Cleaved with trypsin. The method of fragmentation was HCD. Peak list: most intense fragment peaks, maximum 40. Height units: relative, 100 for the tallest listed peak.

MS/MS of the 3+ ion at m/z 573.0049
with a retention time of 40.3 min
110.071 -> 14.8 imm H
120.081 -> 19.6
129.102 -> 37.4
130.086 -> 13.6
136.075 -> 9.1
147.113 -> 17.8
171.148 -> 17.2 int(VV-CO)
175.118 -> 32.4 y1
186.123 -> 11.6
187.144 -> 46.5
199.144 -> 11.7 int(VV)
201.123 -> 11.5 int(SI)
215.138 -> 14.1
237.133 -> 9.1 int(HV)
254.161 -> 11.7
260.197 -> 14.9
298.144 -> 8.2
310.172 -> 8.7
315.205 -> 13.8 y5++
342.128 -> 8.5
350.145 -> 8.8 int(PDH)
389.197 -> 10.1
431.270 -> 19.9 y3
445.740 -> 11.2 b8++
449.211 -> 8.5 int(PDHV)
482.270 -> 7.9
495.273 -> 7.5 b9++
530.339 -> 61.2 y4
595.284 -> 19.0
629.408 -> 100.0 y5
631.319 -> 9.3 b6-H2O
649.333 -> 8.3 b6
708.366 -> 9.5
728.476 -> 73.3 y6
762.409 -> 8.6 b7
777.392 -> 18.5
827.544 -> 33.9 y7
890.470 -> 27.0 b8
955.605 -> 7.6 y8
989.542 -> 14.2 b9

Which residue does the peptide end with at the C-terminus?
Arginine (R)

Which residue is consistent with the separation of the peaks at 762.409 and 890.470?
It works out to 128.061, which fits glutamine (Q) (residue mass 128.059).

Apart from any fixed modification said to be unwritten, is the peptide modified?
No, none.

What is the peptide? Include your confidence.
1. LPDHVSIQVVVVQKR, 99%

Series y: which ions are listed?
y1, y3, y4, y5, y6, y7 and y8.